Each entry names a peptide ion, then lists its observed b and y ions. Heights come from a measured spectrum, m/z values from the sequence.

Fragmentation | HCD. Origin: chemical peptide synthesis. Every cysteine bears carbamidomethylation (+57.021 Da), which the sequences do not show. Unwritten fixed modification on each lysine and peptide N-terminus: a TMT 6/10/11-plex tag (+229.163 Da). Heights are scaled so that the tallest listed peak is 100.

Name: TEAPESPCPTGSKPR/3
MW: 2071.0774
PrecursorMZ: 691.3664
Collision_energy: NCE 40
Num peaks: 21
175.119 25 y1
272.172 17 y2
331.218 17 b1
460.260 63 b2
486.295 17 y7^2+
531.298 100 b3
566.311 10 y8^2+
614.837 15 y9^2+
658.353 13 y10^2+
757.393 48 b5
771.401 12 y12^2+
773.483 11 y5
806.919 4 y13^2+
844.425 40 b6
874.531 12 y6
971.584 65 y7
1101.508 4 b8
1131.614 10 y8
1228.667 29 y9
1315.699 8 y10
1541.794 9 y12

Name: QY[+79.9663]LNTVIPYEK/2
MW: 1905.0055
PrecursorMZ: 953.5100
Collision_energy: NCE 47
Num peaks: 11
358.229 100 b1
376.276 43 y1
505.318 22 y2
601.258 45 b2
668.382 10 y3
714.343 16 b3
765.434 39 y4
828.385 35 b4
878.518 4 y5
929.433 8 b5
1028.502 2 b6

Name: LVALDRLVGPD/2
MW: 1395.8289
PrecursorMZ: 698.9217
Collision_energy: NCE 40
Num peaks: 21
231.098 75 y2
288.119 57 y3
343.254 100 b1
387.187 5 y4
442.323 57 b2
449.290 63 b6^2+
505.832 15 b7^2+
513.360 60 b3
555.366 10 b8^2+
583.877 10 b9^2+
626.444 35 b4
632.403 10 b10^2+
656.373 77 y6
741.471 47 b5
771.400 10 y7
884.484 13 y8
897.572 3 b6
955.521 40 y9
1010.656 2 b7
1054.589 55 y10
1109.724 3 b8

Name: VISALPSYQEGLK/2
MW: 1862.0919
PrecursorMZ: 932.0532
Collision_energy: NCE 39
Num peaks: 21
329.239 92 b1
376.276 61 y1
442.323 49 b2
489.360 11 y2
529.355 58 b3
546.381 50 y3
575.819 3 y8^2+
600.392 100 b4
675.424 24 y4
713.476 68 b5
803.482 12 y5
897.561 5 b7
966.546 10 y6
1053.578 7 y7
1150.631 80 y8
1188.683 2 b9
1263.715 10 y9
1317.725 3 b10
1334.752 4 y10
1421.784 9 y11
1534.868 10 y12

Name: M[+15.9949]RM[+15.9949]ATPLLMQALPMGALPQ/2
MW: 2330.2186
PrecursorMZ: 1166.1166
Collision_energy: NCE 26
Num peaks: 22
147.076 4 y1
244.129 59 y2
357.213 9 y3
713.365 35 y7
717.877 3 b10^2+
753.396 11 b11^2+
809.938 34 b12^2+
826.449 6 y8
852.427 6 b5
923.984 9 b14^2+
952.495 6 b15^2+
988.014 39 b16^2+
1025.545 1 y10
1044.556 100 b17^2+
1062.564 2 b7
1093.082 2 b18^2+
1156.585 3 y11
1175.648 3 b8
1306.688 3 b9
1479.806 2 y14
1505.784 4 b11
1618.868 15 b12

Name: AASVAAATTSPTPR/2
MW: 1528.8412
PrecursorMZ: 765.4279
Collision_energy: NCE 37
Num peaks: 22
175.119 18 y1
272.172 33 y2
301.207 100 b1
372.244 67 b2
459.276 90 b3
470.272 25 y4
557.304 16 y5
558.345 58 b4
629.382 70 b5
658.352 11 y6
700.419 62 b6
759.400 13 y7
771.456 45 b7
830.437 21 y8
872.504 23 b8
901.474 29 y9
972.511 49 y10
1060.584 11 b10
1071.579 19 y11
1158.611 34 y12
1229.648 42 y13
1258.684 5 b12